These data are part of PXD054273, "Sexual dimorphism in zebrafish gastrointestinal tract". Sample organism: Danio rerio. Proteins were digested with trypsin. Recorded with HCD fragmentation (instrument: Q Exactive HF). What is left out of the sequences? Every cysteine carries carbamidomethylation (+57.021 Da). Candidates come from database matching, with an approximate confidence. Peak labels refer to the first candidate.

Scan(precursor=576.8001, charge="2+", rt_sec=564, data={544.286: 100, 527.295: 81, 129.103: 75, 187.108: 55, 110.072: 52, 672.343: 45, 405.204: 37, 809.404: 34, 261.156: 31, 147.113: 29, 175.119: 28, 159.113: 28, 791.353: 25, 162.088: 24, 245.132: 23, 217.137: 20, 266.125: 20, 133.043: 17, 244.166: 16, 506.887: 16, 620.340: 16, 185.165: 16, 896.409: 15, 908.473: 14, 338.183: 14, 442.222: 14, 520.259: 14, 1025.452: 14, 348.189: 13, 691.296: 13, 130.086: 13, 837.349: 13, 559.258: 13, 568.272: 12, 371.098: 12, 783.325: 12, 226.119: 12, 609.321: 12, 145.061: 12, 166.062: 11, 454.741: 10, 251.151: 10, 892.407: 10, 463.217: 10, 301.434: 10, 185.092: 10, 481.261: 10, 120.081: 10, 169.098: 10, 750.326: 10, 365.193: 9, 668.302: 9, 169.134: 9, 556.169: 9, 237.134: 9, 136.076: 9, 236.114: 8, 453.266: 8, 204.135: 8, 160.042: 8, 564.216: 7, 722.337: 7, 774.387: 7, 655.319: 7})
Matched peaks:
175.119  y1 +R
544.286  y6
672.343  y7 +Q
809.404  y8 +H
405.204  y8²⁺
908.473  y9 +V
454.741  y9²⁺
520.259  y10²⁺ +M
245.132  b2 +IM
481.261  b4 +VH
609.321  b5 +Q
655.319  y7-NH3
217.137  a2
453.266  a4
365.193  internal-VHQ
110.072  imm(H)
What it could be:
  IMVHQPSGGAR - firm
Chemical formula: C48H81N17O14S
Calculated monoisotopic mass: 1151.5870 Da
Mass error: -1.1 ppm
Bond coverage: 6 of 10
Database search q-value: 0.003
Source protein: ATP-dependent Clp protease proteolytic subunit (clpp, Q502B9)
Species: Danio rerio
Order taken from the database: P6-A10